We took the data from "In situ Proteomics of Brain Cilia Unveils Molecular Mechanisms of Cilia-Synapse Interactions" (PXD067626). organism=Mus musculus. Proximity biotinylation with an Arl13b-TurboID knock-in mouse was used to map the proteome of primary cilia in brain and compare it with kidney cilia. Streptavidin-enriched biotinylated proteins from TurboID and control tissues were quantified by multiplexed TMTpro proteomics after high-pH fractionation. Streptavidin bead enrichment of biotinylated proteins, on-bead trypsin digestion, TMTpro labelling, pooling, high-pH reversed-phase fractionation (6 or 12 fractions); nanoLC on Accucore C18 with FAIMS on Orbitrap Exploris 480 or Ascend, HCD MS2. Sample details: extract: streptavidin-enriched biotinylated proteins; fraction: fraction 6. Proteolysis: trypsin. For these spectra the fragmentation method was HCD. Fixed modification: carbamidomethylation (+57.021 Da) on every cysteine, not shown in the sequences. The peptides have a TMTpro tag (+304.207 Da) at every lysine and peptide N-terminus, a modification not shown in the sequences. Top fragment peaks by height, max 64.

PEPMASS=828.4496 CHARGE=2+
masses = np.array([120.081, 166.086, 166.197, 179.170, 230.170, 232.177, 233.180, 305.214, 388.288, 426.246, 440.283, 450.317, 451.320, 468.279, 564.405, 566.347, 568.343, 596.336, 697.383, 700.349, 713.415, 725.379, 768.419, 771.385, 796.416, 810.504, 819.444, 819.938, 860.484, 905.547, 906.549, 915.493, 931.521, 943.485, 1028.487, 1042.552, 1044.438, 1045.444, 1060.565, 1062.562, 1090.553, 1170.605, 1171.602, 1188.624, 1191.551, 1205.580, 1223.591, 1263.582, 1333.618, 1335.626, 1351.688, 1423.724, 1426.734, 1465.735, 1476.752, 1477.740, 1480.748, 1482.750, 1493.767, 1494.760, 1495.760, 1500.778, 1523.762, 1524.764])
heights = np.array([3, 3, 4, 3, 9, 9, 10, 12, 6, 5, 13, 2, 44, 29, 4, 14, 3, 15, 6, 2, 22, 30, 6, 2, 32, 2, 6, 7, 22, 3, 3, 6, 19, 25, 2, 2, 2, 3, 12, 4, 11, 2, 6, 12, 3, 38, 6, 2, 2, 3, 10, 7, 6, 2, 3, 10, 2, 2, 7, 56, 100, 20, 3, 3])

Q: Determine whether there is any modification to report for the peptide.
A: No, nothing to report.

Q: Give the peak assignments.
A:
120.081 imm F
305.214 cleaved tag
440.283 a1
451.320 y1
468.279 b1
566.347 y2
568.343 a2
596.336 b2
697.383 a3
713.415 y3
725.379 b3
768.419 a4
796.416 b4
819.444 precursor-H2O²⁺
819.938 precursor-NH3²⁺
860.484 y4
915.493 a5
931.521 y5
943.485 b5
1042.552 y6-H2O
1060.565 y6
1062.562 a6
1090.553 b6
1170.605 y7-H2O
1171.602 y7-NH3
1188.624 y7
1205.580 b7

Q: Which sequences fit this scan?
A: YQEAFFDK (99%)

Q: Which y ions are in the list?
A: y1, y2, y3, y4, y5, y6 and y7.